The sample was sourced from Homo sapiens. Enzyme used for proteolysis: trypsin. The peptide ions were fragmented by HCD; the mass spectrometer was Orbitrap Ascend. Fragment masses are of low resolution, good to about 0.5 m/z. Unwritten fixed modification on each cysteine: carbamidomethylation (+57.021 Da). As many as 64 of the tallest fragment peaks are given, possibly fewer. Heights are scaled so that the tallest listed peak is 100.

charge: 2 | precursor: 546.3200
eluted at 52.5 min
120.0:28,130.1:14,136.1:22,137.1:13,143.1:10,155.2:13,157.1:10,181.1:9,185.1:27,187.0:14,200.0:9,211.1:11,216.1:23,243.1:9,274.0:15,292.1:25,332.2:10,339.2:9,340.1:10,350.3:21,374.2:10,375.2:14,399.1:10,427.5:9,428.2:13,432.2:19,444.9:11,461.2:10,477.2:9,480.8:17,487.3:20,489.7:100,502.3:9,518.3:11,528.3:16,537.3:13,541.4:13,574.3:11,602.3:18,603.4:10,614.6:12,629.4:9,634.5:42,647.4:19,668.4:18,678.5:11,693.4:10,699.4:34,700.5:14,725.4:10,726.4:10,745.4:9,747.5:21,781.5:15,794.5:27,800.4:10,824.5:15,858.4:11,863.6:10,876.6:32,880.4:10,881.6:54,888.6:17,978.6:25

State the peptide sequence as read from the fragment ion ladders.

Charge 2+ and m/z 546.3200 put the neutral mass of the precursor at 1090.625 Da.

The y ions, taken from the C-terminus, build up from water plus a proton (19.018):
y(n) 155.2: +136.2 = a gap, left open
y(n) 292.1: +136.9 = H
y(n) 518.3: +226.2 = tentatively E + P, or L/I + L/I, order unknown
y(n) 647.4: +129.1 = E
y(n) 794.5: +147.1 = F
y(n) 881.6: +87.1 = S
y(n) 978.6: +97.0 = P
Subtracting the last y ion from MH+: 113.0 = L/I

b ions: N-terminus first, starting mass one proton (1.007):
b2 211.1: +210.1 = tentatively L/I + P, order unknown
b(n) 574.3: +363.2 = a gap, left open
b(n) 800.4: +226.1 = tentatively E + P, or L/I + L/I, order unknown
Subtracting water and the last b ion from MH+: 273.2 = tentatively C(+57.02) + L/I, or S + W, order unknown

Sequence with mass gaps: LPSFE(226.1 Da)H(136.2 Da). I and L are not distinguished.

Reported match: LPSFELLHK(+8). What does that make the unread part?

226.1 Da is LL, whose residues add up to 226.168.
136.2 Da is K(+8), whose residues add up to 136.109.
Whole peptide: calculated 1090.627 Da, measured 1090.625.

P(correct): 0.99
Matched peaks: y1 155.2, y2 292.1, y4 518.3, y5 647.4, y6 794.5, y7 881.6, y8 978.6, y8^2 489.7, b2 211.1, b5 574.3, b7 800.4, y5-H2O 629.4, precursor-H2O^2 537.3, Imm-F 120.0